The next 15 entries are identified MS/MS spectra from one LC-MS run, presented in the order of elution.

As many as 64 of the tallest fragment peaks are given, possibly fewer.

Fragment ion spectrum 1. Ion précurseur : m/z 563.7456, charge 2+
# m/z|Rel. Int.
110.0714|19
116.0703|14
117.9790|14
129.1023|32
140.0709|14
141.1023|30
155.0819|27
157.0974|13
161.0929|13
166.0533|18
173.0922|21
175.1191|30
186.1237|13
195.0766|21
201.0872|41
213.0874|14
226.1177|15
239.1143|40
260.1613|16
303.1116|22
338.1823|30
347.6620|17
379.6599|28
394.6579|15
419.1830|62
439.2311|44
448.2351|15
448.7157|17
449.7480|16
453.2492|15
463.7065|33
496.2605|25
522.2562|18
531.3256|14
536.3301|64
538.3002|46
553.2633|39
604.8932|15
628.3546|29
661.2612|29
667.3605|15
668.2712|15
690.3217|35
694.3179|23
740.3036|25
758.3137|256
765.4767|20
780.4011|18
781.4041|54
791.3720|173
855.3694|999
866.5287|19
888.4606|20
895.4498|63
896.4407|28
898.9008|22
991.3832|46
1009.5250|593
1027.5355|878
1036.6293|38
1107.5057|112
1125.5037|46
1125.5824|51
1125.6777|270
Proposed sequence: EAAPPGSVDHM(+15.99)
Confidence: 98%
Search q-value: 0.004
Protein match: Cingulin (CGN, Q9P2M7)
Protein positions: 304-314
Species: Homo sapiens
Precursor neutral mass: 1125.477 Da
Fragment matches: {"110.0714": "imm. H", "166.0533": "y1", "173.0922": "a2", "201.0872": "b2", "239.1143": "y2-64", "303.1116": "y2", "347.6620": "y7-64^2", "379.6599": "y7^2", "419.1830": "y8-18^2", "463.7065": "y9^2", "553.2633": "int(PPGSVD)", "661.2612": "y6", "694.3179": "y7-64", "740.3036": "y7-18", "758.3137": "y7", "791.3720": "y8-64", "855.3694": "y8"}

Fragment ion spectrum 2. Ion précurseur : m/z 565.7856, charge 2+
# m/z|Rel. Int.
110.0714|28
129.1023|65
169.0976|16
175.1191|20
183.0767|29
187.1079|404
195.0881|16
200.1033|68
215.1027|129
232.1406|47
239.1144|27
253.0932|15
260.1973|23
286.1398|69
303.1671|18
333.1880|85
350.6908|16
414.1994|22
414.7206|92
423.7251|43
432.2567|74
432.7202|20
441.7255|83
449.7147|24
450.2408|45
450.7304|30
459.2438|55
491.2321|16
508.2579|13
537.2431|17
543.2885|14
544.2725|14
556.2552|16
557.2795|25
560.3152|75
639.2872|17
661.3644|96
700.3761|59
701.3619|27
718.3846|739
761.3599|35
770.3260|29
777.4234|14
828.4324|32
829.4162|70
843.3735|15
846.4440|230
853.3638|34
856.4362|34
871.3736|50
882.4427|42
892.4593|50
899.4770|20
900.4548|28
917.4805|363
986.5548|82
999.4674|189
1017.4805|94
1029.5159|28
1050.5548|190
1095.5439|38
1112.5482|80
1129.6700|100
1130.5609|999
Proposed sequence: THDREMTKL
Confidence: 90%
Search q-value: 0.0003
Protein match: KN motif and ankyrin repeat domain-containing protein 1 (KANK1, Q14678)
Protein positions: 480-488
Species: Homo sapiens
Precursor neutral mass: 1129.557 Da
Fragment matches: {"110.0714": "imm. H", "239.1144": "b2", "260.1973": "y2", "491.2321": "b8-18^2", "639.2872": "b5", "770.3260": "b6", "777.4234": "y6", "843.3735": "a7", "853.3638": "b7-18", "871.3736": "b7", "892.4593": "y7", "999.4674": "b8", "1029.5159": "y8", "1130.5609": "parent"}
Likely also present: DVAQGTQVTGR, charge 2, m/z 566.29; its peaks: y1 175.1191, b2 215.1027, y2 232.1406, b3 286.1398, y3 333.1880, b4 414.1994, y4 432.2567, y5 560.3152, y6 661.3644, y7 718.3846, y8 846.4440, y9 917.4805

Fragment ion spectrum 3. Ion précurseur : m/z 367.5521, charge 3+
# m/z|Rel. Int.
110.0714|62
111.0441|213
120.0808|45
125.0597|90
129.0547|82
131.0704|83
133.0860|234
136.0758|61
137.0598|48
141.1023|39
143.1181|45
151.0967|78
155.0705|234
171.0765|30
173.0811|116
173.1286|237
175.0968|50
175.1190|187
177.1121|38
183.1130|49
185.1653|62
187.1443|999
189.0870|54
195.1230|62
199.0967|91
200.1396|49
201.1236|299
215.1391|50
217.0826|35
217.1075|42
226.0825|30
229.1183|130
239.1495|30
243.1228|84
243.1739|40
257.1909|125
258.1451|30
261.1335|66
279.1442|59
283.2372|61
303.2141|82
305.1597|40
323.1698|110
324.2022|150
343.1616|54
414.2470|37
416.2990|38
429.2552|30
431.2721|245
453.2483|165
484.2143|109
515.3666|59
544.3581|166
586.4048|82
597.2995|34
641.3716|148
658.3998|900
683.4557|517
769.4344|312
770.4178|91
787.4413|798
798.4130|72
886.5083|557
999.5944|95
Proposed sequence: TIVENIQKR
Confidence: 99%
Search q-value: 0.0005
Protein match: DNA polymerase alpha catalytic subunit (POLA1, P09884)
Protein positions: 1107-1115
Species: Homo sapiens
Precursor neutral mass: 1099.634 Da
Fragment matches: {"175.1190": "y1", "187.1443": "a2", "201.1236": "int(VE-28)", "215.1391": "b2", "229.1183": "int(VE)", "303.2141": "y2", "343.1616": "int(VEN)", "414.2470": "y3-17", "431.2721": "y3", "544.3581": "y4", "641.3716": "y5-17", "658.3998": "y5", "769.4344": "y6-18", "770.4178": "y6-17", "787.4413": "y6", "886.5083": "y7", "999.5944": "y8"}

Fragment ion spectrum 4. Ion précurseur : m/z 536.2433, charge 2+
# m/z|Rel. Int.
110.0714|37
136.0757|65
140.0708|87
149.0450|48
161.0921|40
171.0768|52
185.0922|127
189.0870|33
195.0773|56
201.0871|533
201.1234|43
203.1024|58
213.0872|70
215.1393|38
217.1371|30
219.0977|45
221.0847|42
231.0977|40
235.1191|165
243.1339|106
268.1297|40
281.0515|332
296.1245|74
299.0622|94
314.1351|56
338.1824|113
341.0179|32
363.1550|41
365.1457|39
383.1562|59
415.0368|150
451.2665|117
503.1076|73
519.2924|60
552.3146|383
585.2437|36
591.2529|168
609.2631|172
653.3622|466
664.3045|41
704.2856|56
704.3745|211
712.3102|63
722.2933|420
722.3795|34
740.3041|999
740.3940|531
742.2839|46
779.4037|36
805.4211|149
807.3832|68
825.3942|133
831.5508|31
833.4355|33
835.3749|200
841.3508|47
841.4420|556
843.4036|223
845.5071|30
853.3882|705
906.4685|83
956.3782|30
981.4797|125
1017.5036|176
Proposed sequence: HPTDASMIEA
Confidence: 90%
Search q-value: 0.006
Protein match: Muscleblind-like protein 3 (MBNL3, Q9NUK0)
Protein positions: 199-208
Species: Homo sapiens
Precursor neutral mass: 1070.472 Da
Fragment matches: {"110.0714": "imm. H", "201.0871": "y2-18", "219.0977": "y2", "235.1191": "b2", "296.1245": "int(PTD-18)", "314.1351": "int(PTD)", "591.2529": "b6-18", "609.2631": "b6", "712.3102": "a7", "722.2933": "b7-18", "740.3041": "b7", "825.3942": "a8", "835.3749": "b8-18", "853.3882": "b8"}
Likely also present: ETTSTTLRY, charge 2, m/z 536.27; its peaks: b2 231.0977, y2 338.1824, y3 451.2665, y4 552.3146, y5 653.3622, y6 740.3940, y7 841.4420

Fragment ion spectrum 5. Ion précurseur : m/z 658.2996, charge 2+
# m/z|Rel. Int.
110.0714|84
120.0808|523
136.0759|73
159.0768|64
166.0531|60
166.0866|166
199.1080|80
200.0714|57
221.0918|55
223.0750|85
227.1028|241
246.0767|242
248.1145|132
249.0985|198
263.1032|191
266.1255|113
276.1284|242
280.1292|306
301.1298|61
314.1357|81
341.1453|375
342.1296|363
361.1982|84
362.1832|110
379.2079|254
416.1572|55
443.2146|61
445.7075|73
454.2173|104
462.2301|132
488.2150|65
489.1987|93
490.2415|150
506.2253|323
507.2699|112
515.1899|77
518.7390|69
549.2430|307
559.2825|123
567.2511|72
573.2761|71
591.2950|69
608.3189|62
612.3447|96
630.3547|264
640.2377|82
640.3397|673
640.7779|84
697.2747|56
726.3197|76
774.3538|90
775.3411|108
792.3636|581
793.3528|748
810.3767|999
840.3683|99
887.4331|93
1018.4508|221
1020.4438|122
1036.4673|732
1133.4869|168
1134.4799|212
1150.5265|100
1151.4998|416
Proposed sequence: QHIQTSDPENF
Confidence: 99%
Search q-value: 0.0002
Protein match: Ubiquitin carboxyl-terminal hydrolase 47 (USP47, Q96K76)
Protein positions: 928-938
Species: Homo sapiens
Precursor neutral mass: 1314.585 Da
Fragment matches: {"110.0714": "imm. H", "120.0808": "imm. F", "166.0866": "y1", "199.1080": "int(PE-28)", "227.1028": "int(PE)", "248.1145": "b2-18", "249.0985": "b2-17", "263.1032": "y2-17", "266.1255": "b2", "280.1292": "y2", "341.1453": "int(PEN)", "342.1296": "int(DPE)", "361.1982": "b3-18", "362.1832": "b3-17", "379.2079": "b3", "445.7075": "b8-17^2", "454.2173": "b8^2", "488.2150": "y4-18", "489.1987": "y4-17", "490.2415": "b4-17", "506.2253": "y4", "507.2699": "b4", "518.7390": "b9^2", "567.2511": "b10-17^2", "591.2950": "b5-17", "608.3189": "b5", "792.3636": "b7-18", "793.3528": "b7-17", "810.3767": "b7", "1018.4508": "b9-18", "1036.4673": "b9", "1133.4869": "b10-17"}

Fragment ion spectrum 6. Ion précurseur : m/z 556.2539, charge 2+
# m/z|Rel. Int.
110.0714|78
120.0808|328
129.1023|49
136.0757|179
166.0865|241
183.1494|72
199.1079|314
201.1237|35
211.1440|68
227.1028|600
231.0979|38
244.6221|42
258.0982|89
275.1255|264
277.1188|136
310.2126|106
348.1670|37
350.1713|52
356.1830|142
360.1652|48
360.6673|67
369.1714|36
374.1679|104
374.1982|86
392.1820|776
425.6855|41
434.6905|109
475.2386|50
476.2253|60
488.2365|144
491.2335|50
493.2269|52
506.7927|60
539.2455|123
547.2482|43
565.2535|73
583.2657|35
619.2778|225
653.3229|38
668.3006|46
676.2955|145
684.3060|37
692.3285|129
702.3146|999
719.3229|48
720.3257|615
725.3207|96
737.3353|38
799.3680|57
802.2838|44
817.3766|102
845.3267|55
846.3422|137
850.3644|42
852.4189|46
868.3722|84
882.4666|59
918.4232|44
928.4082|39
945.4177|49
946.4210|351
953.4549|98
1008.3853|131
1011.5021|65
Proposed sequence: HHVNMTPEF
Confidence: 99%
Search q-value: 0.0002
Protein match: Interferon-induced helicase C domain-containing protein 1 (IFIH1, Q9BYX4)
Protein positions: 927-935
Species: Homo sapiens
Precursor neutral mass: 1110.493 Da
Fragment matches: {"110.0714": "imm. H", "120.0808": "imm. F", "166.0865": "y1", "199.1079": "int(TP)", "227.1028": "int(PE)", "244.6221": "b4^2", "275.1255": "b2", "277.1188": "y2-18", "356.1830": "b3-18", "360.6673": "b6^2", "374.1679": "y3-18", "374.1982": "b3", "392.1820": "y3", "488.2365": "b4", "493.2269": "y4", "547.2482": "parent-18^2", "619.2778": "b5", "692.3285": "a6", "702.3146": "b6-18", "720.3257": "b6", "799.3680": "b7-18", "817.3766": "b7", "918.4232": "a8", "928.4082": "b8-18", "946.4210": "b8"}

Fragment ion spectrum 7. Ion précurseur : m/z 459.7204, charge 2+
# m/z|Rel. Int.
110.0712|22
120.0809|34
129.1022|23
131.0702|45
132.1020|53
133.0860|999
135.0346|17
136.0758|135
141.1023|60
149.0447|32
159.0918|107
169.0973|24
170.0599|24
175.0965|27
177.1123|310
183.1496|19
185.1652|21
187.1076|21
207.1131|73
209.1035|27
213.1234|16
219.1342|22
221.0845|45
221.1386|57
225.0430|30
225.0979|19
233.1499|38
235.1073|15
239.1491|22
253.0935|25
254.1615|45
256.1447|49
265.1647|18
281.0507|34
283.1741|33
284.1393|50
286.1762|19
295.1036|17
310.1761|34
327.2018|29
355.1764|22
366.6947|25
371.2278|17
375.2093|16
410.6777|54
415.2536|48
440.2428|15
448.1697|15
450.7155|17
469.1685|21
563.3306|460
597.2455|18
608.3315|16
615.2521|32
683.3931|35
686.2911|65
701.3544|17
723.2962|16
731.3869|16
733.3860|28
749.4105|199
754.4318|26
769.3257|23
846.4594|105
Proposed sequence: AHDGSFATL
Confidence: 90%
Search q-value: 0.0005
Protein match: Phospholipid-transporting ATPase ABCA7 (ABCA7, Q8IZY2)
Protein positions: 1108-1116
Species: Homo sapiens
Precursor neutral mass: 917.426 Da
Fragment matches: {"110.0712": "imm. H", "120.0809": "imm. F", "132.1020": "y1", "209.1035": "b2", "233.1499": "y2", "286.1762": "y3-18", "450.7155": "parent-18^2", "597.2455": "b6-18", "615.2521": "b6", "686.2911": "b7", "769.3257": "b8-18"}

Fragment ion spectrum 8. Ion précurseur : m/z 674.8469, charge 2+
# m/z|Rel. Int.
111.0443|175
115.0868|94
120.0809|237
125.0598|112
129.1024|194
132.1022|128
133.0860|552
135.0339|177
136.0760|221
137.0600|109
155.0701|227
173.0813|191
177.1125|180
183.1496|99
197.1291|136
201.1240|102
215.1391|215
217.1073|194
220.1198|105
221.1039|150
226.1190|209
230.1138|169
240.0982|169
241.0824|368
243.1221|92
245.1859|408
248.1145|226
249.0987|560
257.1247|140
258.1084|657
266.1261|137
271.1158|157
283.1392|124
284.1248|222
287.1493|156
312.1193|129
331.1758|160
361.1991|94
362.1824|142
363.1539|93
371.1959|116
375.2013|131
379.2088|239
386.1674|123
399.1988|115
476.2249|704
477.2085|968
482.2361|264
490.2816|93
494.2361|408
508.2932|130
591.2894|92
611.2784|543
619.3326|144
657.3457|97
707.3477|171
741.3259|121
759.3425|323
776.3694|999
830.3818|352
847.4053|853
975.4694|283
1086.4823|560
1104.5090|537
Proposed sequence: QHLDPQGAQELL
Confidence: 99%
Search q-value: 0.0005
Protein match: Integrator complex subunit 4 (INTS4, Q96HW7)
Protein positions: 625-636
Species: Homo sapiens
Precursor neutral mass: 1347.679 Da
Fragment matches: {"132.1022": "y1", "226.1190": "int(PQ)", "230.1138": "int(QE-28)", "240.0982": "int(QE-18)", "245.1859": "y2", "248.1145": "b2-18", "249.0987": "b2-17", "257.1247": "int(QGA)", "258.1084": "int(QE)", "266.1261": "b2", "283.1392": "int(PQG)", "361.1991": "b3-18", "362.1824": "b3-17", "371.1959": "int(QEL)", "379.2088": "b3", "386.1674": "int(GAQE)", "476.2249": "b4-18", "477.2085": "b4-17", "482.2361": "int(PQGAQ)", "494.2361": "b4", "591.2894": "b5", "611.2784": "int(PQGAQE)", "759.3425": "b7-17", "776.3694": "b7", "830.3818": "b8-17", "847.4053": "b8", "975.4694": "b9", "1104.5090": "b10"}

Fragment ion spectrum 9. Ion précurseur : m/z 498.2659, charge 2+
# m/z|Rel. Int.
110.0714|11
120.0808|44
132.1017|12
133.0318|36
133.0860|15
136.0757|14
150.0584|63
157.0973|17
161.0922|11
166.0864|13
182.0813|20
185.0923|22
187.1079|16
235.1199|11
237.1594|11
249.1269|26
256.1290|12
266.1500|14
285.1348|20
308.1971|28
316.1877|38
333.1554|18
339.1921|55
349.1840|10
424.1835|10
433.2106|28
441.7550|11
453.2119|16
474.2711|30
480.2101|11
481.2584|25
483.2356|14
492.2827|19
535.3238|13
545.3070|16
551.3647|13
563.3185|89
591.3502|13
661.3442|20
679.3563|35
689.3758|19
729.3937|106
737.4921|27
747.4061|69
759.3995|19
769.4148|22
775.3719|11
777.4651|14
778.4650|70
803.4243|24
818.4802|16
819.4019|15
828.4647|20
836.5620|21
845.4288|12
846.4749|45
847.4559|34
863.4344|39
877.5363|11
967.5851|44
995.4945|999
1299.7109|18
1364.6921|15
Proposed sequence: SPAPPLPSVM
Confidence: 99%
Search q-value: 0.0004
Protein match: Arfaptin-1 (ARFIP1, P53367)
Protein positions: 69-78
Species: Homo sapiens
Precursor neutral mass: 994.517 Da
Fragment matches: {"150.0584": "y1", "157.0973": "a2", "185.0923": "b2", "249.1269": "y2", "256.1290": "b3", "433.2106": "y4", "535.3238": "a6", "545.3070": "b6-18", "563.3185": "b6", "729.3937": "b8-18", "747.4061": "b8", "818.4802": "a9", "828.4647": "b9-18", "846.4749": "b9"}

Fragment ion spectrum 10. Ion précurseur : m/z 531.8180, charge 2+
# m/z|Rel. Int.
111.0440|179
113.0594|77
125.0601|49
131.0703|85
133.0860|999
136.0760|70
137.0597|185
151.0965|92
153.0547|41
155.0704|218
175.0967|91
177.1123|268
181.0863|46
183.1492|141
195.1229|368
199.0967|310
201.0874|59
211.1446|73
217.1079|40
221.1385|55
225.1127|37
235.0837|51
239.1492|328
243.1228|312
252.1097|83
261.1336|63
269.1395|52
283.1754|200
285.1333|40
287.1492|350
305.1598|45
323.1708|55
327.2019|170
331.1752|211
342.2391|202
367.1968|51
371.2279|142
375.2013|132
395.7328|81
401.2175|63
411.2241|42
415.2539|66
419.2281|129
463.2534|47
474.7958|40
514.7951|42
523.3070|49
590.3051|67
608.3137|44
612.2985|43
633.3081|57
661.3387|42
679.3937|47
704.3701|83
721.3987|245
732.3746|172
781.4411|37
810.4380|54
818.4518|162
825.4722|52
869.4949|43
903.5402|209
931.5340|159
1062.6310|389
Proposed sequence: NHDKLIPLL
Confidence: 90%
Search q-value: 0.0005
Precursor neutral mass: 1061.621 Da
Fragment matches: {"235.0837": "b2-17", "252.1097": "b2", "342.2391": "y3", "401.2175": "b7-17^2", "474.7958": "y8^2", "523.3070": "parent-17^2", "590.3051": "b5-18", "608.3137": "b5", "704.3701": "b6-17", "721.3987": "b6", "818.4518": "b7", "903.5402": "a8", "931.5340": "b8", "1062.6310": "parent"}

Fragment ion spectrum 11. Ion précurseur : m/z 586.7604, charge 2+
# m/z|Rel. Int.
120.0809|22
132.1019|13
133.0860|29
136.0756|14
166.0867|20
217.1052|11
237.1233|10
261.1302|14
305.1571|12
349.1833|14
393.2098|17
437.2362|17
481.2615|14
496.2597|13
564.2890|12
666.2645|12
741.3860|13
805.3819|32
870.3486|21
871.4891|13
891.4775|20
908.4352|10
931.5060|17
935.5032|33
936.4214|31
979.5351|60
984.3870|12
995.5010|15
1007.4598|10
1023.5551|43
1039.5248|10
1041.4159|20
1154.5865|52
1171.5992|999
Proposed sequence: SHEGSWWGGGI
Confidence: 90%
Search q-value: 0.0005
Protein match: Z-DNA-binding protein 1 (ZBP1, Q9H171)
Protein positions: 419-429
Species: Homo sapiens
Precursor neutral mass: 1171.506 Da
Fragment matches: {"132.1019": "y1", "666.2645": "b6-18", "870.3486": "b7", "984.3870": "b9", "1041.4159": "b10"}

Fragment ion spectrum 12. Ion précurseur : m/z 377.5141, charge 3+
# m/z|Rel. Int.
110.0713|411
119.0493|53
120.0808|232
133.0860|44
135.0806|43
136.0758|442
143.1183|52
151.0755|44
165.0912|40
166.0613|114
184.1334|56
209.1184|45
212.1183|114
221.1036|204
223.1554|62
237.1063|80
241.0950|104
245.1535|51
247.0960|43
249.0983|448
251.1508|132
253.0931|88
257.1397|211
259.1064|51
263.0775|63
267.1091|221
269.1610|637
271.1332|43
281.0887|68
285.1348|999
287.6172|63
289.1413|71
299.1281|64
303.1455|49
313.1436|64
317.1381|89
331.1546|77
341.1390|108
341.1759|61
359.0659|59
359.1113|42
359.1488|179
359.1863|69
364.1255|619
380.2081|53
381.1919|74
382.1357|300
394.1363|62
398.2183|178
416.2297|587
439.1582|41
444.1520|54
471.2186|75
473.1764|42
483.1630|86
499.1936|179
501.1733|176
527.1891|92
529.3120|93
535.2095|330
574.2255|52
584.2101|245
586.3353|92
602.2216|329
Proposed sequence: EHDYGLFHL
Confidence: 99%
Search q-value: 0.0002
Protein match: Protein virilizer homolog (VIRMA, Q69YN4)
Protein positions: 1356-1364
Species: Homo sapiens
Precursor neutral mass: 1129.520 Da
Fragment matches: {"110.0713": "imm. H", "120.0808": "imm. F", "136.0758": "imm. Y", "249.0983": "b2-18", "251.1508": "y2-18", "253.0931": "int(HD)", "257.1397": "int(FH-28)", "267.1091": "b2", "269.1610": "y2", "285.1348": "int(FH)", "364.1255": "b3-18", "382.1357": "b3", "398.2183": "y3-18", "416.2297": "y3", "473.1764": "int(HDYG)", "527.1891": "b4-18", "529.3120": "y4", "574.2255": "a5", "584.2101": "b5-18", "586.3353": "y5", "602.2216": "b5"}

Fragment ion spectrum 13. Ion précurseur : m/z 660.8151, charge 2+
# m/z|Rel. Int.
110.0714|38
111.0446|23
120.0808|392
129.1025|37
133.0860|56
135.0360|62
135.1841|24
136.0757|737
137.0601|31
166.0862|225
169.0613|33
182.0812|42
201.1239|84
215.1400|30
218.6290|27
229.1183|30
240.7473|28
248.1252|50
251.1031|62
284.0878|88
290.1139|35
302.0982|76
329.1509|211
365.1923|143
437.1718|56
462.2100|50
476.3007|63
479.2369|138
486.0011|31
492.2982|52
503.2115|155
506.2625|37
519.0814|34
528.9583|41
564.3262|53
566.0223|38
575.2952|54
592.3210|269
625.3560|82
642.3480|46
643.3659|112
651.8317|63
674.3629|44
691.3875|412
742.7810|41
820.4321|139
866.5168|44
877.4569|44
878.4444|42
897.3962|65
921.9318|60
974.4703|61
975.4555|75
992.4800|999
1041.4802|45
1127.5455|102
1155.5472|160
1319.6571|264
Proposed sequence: NHLNLVEGDYF
Confidence: 99%
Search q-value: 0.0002
Protein match: FERM, ARHGEF and pleckstrin domain-containing protein 1 (FARP1, Q9Y4F1)
Protein positions: 71-81
Species: Homo sapiens
Precursor neutral mass: 1319.616 Da
Fragment matches: {"110.0714": "imm. H", "120.0808": "imm. F", "136.0757": "imm. Y", "166.0862": "y1", "201.1239": "int(VE-28)", "229.1183": "int(VE)", "284.0878": "int(EGD-18)", "302.0982": "int(EGD)", "329.1509": "y2", "365.1923": "b3", "462.2100": "b4-17", "479.2369": "b4", "564.3262": "a5", "575.2952": "b5-17", "592.3210": "b5", "674.3629": "b6-17", "691.3875": "b6", "820.4321": "b7", "877.4569": "b8", "974.4703": "b9-18", "975.4555": "b9-17", "992.4800": "b9", "1127.5455": "a10", "1155.5472": "b10"}

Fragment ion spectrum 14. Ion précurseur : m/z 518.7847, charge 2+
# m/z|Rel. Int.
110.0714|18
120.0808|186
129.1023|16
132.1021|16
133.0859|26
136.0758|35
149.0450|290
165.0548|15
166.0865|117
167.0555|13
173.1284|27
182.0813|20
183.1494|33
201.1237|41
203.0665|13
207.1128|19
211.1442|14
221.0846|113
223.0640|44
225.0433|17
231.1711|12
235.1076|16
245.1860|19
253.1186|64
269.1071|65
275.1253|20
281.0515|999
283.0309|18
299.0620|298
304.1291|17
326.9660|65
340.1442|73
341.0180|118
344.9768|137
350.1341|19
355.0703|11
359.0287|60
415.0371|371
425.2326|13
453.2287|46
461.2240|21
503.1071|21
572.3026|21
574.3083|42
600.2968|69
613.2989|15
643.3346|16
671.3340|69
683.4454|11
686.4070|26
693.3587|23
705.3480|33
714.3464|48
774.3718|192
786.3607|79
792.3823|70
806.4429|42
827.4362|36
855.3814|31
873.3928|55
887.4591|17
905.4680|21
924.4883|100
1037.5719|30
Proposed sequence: HHSVLMSLL
Confidence: 90%
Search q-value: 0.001
Protein match: Aspartyl aminopeptidase (DNPEP, Q9ULA0)
Protein positions: 226-234
Species: Homo sapiens
Precursor neutral mass: 1035.555 Da
Fragment matches: {"110.0714": "imm. H", "132.1021": "y1", "245.1860": "y2", "275.1253": "b2", "461.2240": "b4", "574.3083": "b5", "705.3480": "b6", "774.3718": "b7-18", "792.3823": "b7", "887.4591": "b8-18", "905.4680": "b8"}
Likely also present: MHALFADSF, charge 2, m/z 519.74; its peaks: y1 166.0865, y2 253.1186, b2 269.1071, b3 340.1442, b4 453.2287, b5 600.2968, b6 671.3340, b7 786.3607, b8 873.3928

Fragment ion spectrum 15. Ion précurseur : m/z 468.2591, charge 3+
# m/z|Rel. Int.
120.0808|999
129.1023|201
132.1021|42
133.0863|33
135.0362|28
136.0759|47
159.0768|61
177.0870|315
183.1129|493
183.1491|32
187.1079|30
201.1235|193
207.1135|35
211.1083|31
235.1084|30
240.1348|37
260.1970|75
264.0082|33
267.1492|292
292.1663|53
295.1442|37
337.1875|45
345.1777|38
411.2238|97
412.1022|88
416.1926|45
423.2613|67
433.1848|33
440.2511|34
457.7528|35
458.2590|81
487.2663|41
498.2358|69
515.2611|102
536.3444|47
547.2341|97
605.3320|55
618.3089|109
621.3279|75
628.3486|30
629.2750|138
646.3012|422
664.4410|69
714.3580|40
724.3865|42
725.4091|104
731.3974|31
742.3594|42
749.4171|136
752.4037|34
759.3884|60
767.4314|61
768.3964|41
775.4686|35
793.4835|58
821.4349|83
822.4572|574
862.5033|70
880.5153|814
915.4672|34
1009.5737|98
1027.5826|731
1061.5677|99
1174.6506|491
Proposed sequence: EVFFSEKIYKL
Confidence: 99%
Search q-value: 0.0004
Protein match: Proteasome subunit alpha type-4 (PSMA4, P25789)
Protein positions: 58-68
Species: Homo sapiens
Precursor neutral mass: 1401.755 Da
Fragment matches: {"120.0808": "imm. F", "132.1021": "y1", "136.0759": "imm. Y", "201.1235": "a2", "207.1135": "int(FS-28)", "211.1083": "b2-18", "235.1084": "int(FS)", "260.1970": "y2", "267.1492": "int(FF-28)", "292.1663": "int(YK)", "295.1442": "int(FF)", "345.1777": "int(SEK)", "423.2613": "y3", "458.2590": "int(SEKI)", "536.3444": "y4", "664.4410": "y5", "775.4686": "y6-18", "793.4835": "y6", "862.5033": "y7-18", "880.5153": "y7", "1009.5737": "y8-18", "1027.5826": "y8", "1174.6506": "y9"}

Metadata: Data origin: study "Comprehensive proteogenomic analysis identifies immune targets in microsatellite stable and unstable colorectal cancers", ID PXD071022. organism=Homo sapiens. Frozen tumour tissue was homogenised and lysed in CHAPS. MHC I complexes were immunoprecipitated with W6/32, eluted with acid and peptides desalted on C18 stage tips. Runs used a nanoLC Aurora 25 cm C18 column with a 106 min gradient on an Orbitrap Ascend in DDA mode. Sample conditions: material: primary tumor tissue (colon); clinical group: colorectal adenocarcinoma; extract: HLA class I peptides (W6/32 immunoprecipitation). The peptides under study were measured in the absence of a protease digestion step. Instrument of acquisition: Orbitrap Ascend.